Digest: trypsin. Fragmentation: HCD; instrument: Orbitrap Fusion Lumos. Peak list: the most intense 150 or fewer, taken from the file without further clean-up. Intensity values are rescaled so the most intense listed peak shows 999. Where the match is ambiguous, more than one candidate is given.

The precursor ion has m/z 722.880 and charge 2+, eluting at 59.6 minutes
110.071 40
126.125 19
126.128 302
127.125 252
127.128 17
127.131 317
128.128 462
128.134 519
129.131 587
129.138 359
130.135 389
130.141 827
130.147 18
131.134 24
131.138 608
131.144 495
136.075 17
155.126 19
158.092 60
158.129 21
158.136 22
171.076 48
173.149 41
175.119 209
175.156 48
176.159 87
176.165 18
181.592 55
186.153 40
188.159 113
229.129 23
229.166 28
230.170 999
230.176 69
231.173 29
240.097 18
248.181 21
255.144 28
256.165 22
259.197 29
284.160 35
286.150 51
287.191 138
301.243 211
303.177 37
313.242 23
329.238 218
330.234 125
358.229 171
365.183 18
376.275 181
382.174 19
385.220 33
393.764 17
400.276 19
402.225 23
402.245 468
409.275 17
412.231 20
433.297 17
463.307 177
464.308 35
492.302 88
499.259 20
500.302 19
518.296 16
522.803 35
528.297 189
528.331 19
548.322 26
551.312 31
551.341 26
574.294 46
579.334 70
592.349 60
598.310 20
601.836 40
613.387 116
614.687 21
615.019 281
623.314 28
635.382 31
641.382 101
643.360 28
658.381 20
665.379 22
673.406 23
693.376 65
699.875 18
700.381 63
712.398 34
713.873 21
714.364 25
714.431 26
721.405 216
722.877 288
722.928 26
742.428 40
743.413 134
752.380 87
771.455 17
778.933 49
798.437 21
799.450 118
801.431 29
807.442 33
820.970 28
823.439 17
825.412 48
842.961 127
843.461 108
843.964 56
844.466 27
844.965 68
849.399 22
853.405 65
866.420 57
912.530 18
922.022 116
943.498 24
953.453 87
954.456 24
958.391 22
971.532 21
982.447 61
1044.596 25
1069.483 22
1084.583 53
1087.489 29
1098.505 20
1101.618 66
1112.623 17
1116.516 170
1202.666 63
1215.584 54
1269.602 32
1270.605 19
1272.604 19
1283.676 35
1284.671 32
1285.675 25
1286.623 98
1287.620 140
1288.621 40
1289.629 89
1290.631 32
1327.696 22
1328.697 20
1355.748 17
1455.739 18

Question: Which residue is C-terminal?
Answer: Lysine, symbol K.

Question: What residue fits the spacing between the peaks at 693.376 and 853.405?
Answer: The step is 160.029; cysteine (C) with carbamidomethylation has residue mass 160.031 and matches it.

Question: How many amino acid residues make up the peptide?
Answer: 8 residues.

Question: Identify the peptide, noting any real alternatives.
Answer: [+229.1629]-VYSNC[+57.0215]ESK[+229.1629]
How sure: 99%

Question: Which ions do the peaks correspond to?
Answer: 376.275 y1 +K[+229.1629], 463.307 y2 +S, 592.349 y3 +E, 752.380 y4 +C[+57.0215], 866.420 y5 +N, 953.453 y6 +S, 1116.516 y7 +Y, 329.238 b1 +[+229.1629]-V, 492.302 b2 +Y, 579.334 b3 +S, 693.376 b4 +N, 853.405 b5 +C[+57.0215], 982.447 b6 +E, 1069.483 b7 +S, 849.399 y5-NH3, 1098.505 y7-H2O, 301.243 a1, 551.341 a3, 665.379 a4, 825.412 a5, 954.456 a6, 713.873 precursor-H2O²⁺, 714.364 precursor-NH3²⁺, 722.877 precursor²⁺, 136.075 Imm-Y, 230.170 whole tag, 126.125 tag reporter, 126.128 tag reporter, 127.125 tag reporter, 127.128 tag reporter, 127.131 tag reporter, 128.128 tag reporter, 128.134 tag reporter, 129.131 tag reporter, 129.138 tag reporter, 130.135 tag reporter, 130.141 tag reporter, 130.147 tag reporter, 131.134 tag reporter, 131.138 tag reporter, 131.144 tag reporter, 231.173 whole tag iso1, 464.308 y2 iso1

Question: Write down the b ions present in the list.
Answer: b1, b2, b3, b4, b5, b6 and b7.

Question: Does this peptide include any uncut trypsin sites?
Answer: Count: 0.

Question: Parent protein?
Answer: Interferon-induced GTP-binding protein Mx1 (A0A481BA72), residues 2 to 9 (other genes whose proteins hold it: 6).